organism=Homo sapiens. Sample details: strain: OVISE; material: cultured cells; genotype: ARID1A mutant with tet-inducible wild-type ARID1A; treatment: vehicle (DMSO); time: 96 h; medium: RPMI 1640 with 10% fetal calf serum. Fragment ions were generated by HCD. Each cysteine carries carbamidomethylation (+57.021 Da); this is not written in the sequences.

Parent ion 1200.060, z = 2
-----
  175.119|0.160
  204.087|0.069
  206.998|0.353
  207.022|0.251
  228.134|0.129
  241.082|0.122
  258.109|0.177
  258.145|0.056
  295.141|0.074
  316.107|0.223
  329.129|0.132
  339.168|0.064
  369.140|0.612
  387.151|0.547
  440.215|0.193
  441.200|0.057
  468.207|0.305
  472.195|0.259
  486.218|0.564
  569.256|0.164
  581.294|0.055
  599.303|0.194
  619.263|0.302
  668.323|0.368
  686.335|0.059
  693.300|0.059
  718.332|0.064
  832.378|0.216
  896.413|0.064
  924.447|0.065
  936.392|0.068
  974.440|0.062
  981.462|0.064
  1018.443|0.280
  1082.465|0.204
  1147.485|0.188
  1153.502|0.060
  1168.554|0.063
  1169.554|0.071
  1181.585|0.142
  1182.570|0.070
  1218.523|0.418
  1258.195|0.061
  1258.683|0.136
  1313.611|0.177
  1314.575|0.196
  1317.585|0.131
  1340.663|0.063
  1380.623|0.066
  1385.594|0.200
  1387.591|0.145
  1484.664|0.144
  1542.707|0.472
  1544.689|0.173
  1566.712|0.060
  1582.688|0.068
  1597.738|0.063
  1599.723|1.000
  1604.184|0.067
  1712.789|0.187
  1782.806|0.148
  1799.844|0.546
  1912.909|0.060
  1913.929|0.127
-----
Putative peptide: EEQVISLGPQVAEGENVFGVCH selected as M+1 (fairly confident)
Mods: only the fixed ones; Monoisotopic mass: 2397.1271 Da; Matched intensity: 65%; Organism: Homo sapiens; Precursor neutral mass: 2398.105 Da (M+1 peak)
Assignments: {"QV internal": 228.13, "b2-H2O": 241.08, "EQ internal": 258.11, "SLG internal": 258.15, "y2": 316.11, "b3-H2O": 369.14, "b3": 387.15, "b4-H2O": 468.21, "y4": 472.20, "b4": 486.22, "b5-H2O": 581.29, "b5": 599.30, "y5": 619.26, "b6-H2O": 668.32, "b6": 686.34, "y6": 718.33, "y7": 832.38, "y9": 1018.44, "y10": 1147.49, "y11": 1218.52, "y12": 1317.59, "y14": 1542.71, "y15-NH3": 1582.69, "y15": 1599.72, "y16": 1712.79, "y17-NH3": 1782.81, "y17": 1799.84, "y18": 1912.91}